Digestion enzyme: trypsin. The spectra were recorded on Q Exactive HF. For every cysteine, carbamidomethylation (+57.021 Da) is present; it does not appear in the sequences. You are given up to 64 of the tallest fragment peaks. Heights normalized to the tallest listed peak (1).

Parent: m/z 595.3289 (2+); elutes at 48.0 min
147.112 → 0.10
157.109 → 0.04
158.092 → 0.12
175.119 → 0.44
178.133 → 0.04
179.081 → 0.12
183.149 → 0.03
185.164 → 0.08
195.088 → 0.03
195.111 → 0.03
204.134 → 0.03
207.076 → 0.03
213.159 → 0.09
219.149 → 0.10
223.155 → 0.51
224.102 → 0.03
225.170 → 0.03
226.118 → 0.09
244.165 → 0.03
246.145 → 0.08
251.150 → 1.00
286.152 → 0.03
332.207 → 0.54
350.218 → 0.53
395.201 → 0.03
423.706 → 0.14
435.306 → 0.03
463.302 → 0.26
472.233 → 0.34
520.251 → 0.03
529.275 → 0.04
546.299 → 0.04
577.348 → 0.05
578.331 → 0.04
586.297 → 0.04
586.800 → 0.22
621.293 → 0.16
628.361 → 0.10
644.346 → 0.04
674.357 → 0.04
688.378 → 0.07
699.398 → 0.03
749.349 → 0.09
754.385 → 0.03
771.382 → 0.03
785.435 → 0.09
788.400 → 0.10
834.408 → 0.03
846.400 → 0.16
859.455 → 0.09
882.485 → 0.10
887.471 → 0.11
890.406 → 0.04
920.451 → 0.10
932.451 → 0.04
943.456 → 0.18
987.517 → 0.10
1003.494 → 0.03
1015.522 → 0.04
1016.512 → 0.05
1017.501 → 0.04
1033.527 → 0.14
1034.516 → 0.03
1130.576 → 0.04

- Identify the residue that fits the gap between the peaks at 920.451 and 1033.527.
  Taking the difference yields 113.076, in agreement with leucine or isoleucine (L/I), residue mass 113.084.

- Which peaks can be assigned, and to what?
  y1 +R 175.119; y5 644.346; y7 +FE 920.451; y8 +L 1033.527; b4 546.299; b5 +Q 674.357; b6 +N 788.400; b7 +V 887.471; b8 +Q 1015.522; y1-H2O 157.109; y1-NH3 158.092; y2-NH3 286.152; y8-NH3 1016.512; b4-NH3 529.275; b6-NH3 771.382; parent-NH3++ 586.800

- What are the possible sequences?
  {"RLFEQNVQR": "99%"}

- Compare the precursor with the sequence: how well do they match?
  Against the calculated m/z of 595.3255, the error is +5.8 ppm.

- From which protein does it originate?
  NEDD8-conjugating enzyme Ubc12 (UBE2M, P61081), residues 158 to 166.

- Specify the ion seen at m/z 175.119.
  Peak m/z 175.119 -> y1: the last residue (R), charge 1+.